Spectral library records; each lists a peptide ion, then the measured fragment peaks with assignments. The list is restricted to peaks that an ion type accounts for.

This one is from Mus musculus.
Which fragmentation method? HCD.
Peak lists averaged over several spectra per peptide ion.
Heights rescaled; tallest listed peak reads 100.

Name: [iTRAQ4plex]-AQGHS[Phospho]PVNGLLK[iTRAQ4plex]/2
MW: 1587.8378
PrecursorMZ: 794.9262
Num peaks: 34
101.072 3 immonium Q
110.072 15 immonium H
145.109 23 intact tag
188.151 9 a1
216.146 10 b1
291.216 56 y1
316.211 3 a2
344.206 12 b2
401.227 22 b3
404.300 25 y2
487.751 6 b9-H3PO4 2+
510.291 18 a4
517.384 5 y3
536.742 3 b9 2+
538.287 11 b4
544.294 3 b10-H3PO4 2+
545.831 6 y9-H3PO4 2+
574.408 12 y4
607.308 46 b5-H3PO4
638.369 3 y11-H3PO4 2+
688.450 16 y5
704.366 4 b6-H3PO4
745.939 100 prec-H3PO4 2+
787.519 3 y6
803.432 5 b7-H3PO4
867.547 5 y7-NH3
884.570 42 y7
917.472 5 b8-H3PO4
953.594 12 y8-H3PO4
974.487 4 b9-H3PO4
1087.579 6 b10-H3PO4
1090.653 7 y9-H3PO4
1147.681 4 y10-H3PO4
1200.656 6 b11-H3PO4
Probability: 0.99

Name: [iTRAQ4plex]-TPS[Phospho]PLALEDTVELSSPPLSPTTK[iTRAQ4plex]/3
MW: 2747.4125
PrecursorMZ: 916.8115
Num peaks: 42
102.055 4 immonium E
145.109 4 intact tag
201.123 5 int TV
217.081 4 int DT
225.122 5 int LE-H2O
229.119 8 int VE
243.133 6 int LE
246.156 5 b1
291.213 8 y1
298.175 4 int PLS
308.196 4 int PPL
312.154 6 int TVE-H2O
330.165 4 int TVE
392.263 7 y2
395.230 10 int SPPL
412.231 10 b3-H3PO4
444.270 9 y7 2+
492.795 91 y8 2+
590.362 45 y4
622.366 4 b5-H3PO4
677.395 25 y5
693.397 5 b6-H3PO4
694.390 4 b6-H3PO4 M+1
720.344 11 b5
790.474 6 y6
791.379 27 b6
806.490 9 b7-H3PO4
887.535 31 y7
904.463 17 b7
935.534 5 b8-H3PO4
966.569 4 y8-H2O
984.583 100 y8
1033.504 8 b8
1050.558 4 b9-H3PO4
1071.617 19 y9
1072.606 9 y9 M+1
1148.538 8 b9
1158.649 13 y10
1231.574 15 b10-H2O
1249.583 6 b10
1250.604 4 b10 M+1
1477.675 4 b12
Probability: 0.98

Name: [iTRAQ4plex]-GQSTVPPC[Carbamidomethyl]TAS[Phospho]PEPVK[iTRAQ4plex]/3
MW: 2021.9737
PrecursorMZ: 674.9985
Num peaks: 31
145.108 6 intact tag
199.108 6 int PE-CO
227.103 10 int PE
230.096 4 int PC[Carbamidomethyl]-CO
244.172 11 y3 2+
258.091 6 int PC[Carbamidomethyl]
291.216 43 y1
330.190 10 b2
355.145 11 int PPC[Carbamidomethyl]
357.221 5 y5 2+
390.285 8 y2
391.732 7 y6-H3PO4 2+
399.211 6 b3-H2O
417.223 8 b3
427.248 8 y7-H3PO4 2+
487.337 100 y3
500.260 63 b4-H2O
518.270 33 b4
527.226 4 int PPC[Carbamidomethyl]TA
589.344 9 a5
598.375 7 y4-H2O
599.326 62 b5-H2O
606.316 12 y10-H3PO4 2+
617.338 61 b5
654.842 54 y11-H3PO4 2+
703.831 11 y11 2+
713.433 29 y5
782.454 9 y6-H3PO4
853.494 11 y7-H3PO4
954.544 7 y8-H3PO4
1211.623 6 y10-H3PO4
Probability: 0.99

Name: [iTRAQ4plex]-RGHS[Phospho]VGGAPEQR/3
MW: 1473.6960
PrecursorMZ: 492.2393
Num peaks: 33
110.072 97 immonium H
112.087 21 immonium R-NH3
145.109 21 intact tag
158.092 10 y1-NH3
175.120 61 y1
199.108 8 int PE-CO
227.101 16 int PE
248.149 34 b3 2+
265.141 47 y4 2+
282.661 100 b4-H3PO4 2+
286.152 13 y2-NH3
303.178 68 y2
332.195 34 b5-H3PO4 2+
355.161 9 int PEQ
358.231 10 b2
360.706 24 b6-H3PO4 2+
389.216 57 b7-H3PO4 2+
424.736 30 b8-H3PO4 2+
432.219 17 y3
459.581 56 prec-H3PO4 3+
467.302 12 a3
495.293 26 b3
512.248 19 y4-NH3
529.273 92 y4
537.785 8 b10-H3PO4 2+
564.315 21 b4-H3PO4
600.313 11 y5
657.334 26 y6
714.355 99 y7
777.431 11 b7-H3PO4
813.424 15 y8
848.471 14 b8-H3PO4
882.448 16 y9-H3PO4
Probability: 0.99